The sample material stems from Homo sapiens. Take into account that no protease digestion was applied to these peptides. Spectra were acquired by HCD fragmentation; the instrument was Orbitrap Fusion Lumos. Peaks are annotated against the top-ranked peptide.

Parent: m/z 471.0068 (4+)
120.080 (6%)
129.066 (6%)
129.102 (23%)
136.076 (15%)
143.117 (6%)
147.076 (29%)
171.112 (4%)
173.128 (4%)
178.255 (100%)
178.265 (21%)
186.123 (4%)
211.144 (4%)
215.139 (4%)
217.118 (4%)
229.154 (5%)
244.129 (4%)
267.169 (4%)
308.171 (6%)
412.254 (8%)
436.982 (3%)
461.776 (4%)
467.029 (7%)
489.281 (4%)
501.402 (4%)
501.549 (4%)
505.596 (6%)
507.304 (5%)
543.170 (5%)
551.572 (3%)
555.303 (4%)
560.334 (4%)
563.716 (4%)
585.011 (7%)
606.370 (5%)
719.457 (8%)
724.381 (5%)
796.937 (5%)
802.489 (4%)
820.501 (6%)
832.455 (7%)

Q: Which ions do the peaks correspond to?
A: 147.076 is y2, 171.112 is b2, 308.171 is b3, 507.304 is b5, 606.370 is b6, 719.457 is b7, 820.501 is b8, 796.937 is b15++, 832.455 is b16++, 555.303 is b16+++, 129.066 is y2-H2O, 802.489 is b8-H2O, 143.117 is a2

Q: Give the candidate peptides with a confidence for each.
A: AVHKAVLTIDEKGTEAAGA
Certainty: 99%
Runners-up: none in contention

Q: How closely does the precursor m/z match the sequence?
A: By calculation the m/z is 471.0074, which means an error of -1.2 ppm.

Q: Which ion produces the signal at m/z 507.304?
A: The peak at m/z 507.304 comes from b5, that is, the first 5 residues (AVHKA), charge 1+.

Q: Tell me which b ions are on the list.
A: b2, b3, b5, b6, b7, b8, b15 and b16.

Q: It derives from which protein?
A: Alpha-1-antitrypsin (SERPINA1, P01009), residues 356 to 374.